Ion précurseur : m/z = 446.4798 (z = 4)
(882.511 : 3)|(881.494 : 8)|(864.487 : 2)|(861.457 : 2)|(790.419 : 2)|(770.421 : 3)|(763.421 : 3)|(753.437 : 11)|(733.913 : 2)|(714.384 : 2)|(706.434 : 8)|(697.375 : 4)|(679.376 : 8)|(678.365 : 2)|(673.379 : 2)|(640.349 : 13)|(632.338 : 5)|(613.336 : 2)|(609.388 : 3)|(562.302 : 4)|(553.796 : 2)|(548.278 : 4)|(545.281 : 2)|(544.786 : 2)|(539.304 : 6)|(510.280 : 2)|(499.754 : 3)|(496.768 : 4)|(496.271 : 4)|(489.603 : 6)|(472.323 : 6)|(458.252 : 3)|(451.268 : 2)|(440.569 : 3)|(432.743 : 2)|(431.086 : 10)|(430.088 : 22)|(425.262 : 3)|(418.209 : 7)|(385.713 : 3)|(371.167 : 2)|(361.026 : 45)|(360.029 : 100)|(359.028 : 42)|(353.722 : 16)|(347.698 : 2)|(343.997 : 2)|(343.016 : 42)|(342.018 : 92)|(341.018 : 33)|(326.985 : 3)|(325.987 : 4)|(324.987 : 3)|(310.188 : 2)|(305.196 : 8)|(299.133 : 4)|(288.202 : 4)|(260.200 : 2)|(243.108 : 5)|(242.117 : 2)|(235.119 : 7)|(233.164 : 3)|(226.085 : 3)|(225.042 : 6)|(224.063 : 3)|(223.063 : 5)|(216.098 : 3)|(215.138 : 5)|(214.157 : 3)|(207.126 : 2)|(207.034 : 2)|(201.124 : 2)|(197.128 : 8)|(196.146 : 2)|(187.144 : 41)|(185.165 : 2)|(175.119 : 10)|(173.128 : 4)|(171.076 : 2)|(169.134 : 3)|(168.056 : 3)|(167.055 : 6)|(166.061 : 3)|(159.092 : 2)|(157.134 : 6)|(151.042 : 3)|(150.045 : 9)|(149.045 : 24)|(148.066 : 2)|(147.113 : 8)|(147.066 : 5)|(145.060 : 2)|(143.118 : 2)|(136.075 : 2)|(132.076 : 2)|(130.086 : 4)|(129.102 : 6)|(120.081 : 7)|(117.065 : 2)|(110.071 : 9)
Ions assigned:
  147.113 y1
  881.494 y8-NH3
  129.102 y1-H2O
  489.603 y13+++
  130.086 y1-NH3
  385.713 y7++
  770.421 y7
  117.065 a2
  145.060 b2
  159.092 imm(W)
Interpretation: GSGDPMRPSKPGPVSWK, 90%
Modifications: none; Monoisotopic mass: 1781.8883 Da; Intensity explained: 6%; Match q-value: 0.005; Organism: Bos taurus; Observed mass: 1781.890 Da
Likely also present: TLNQQLTNHIR, charge 3, m/z 446.58; its peaks: y1 175.119, b2 215.138, y2 288.202, y3 425.262, y4 539.304, y5 640.349, y6 753.437

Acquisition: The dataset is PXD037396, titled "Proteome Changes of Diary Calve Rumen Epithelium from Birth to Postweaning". The sample was obtained from Bos taurus. Sample details: strain: Holstein; material: rumen epithelium. Protease for the digest: trypsin. Measured on Q Exactive HF (HCD).